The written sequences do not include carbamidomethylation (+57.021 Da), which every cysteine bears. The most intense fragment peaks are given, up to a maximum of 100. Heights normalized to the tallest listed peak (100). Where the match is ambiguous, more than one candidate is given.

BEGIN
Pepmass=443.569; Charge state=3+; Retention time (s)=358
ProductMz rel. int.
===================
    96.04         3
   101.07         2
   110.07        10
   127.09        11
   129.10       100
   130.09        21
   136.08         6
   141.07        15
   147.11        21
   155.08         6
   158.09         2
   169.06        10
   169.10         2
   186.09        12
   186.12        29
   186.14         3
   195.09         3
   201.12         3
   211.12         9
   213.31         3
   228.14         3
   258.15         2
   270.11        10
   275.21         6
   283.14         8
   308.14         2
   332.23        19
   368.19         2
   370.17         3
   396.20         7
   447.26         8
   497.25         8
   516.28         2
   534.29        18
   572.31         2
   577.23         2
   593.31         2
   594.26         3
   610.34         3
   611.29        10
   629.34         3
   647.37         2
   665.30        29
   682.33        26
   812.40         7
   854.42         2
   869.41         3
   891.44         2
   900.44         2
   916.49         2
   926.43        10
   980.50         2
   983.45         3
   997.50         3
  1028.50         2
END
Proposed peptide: ANARPGDISDGKK, 99%
Mods: none
Elemental formula: C54H93N19O20
Explained intensity: 60%
Cleavages seen: 8 of 12
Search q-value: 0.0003
Measured neutral mass: 1327.685 Da
Assignments:
ion	m/z
y1	147.11
y2	275.21
y3	332.23
y4	447.26
y5	534.29
y6	647.37
y11^2+	572.31
y12^2+	629.34
b2	186.09
b7	682.33
y1-18	129.10
y1-17	130.09
y5-18	516.28
b2-17	169.06
b4-17	396.20
b7-17	665.30
a2	158.09
internal-PGD	270.11

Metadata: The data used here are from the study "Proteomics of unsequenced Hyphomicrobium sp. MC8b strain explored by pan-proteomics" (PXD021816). Species: Hyphomicrobium sp. MC8b. Experimental condition: strain: MC8b; material: cells; medium: mineral minimal medium; time: exponential phase; genome: PRJEB40967. Protease used: trypsin. Spectra were acquired on Q Exactive HF.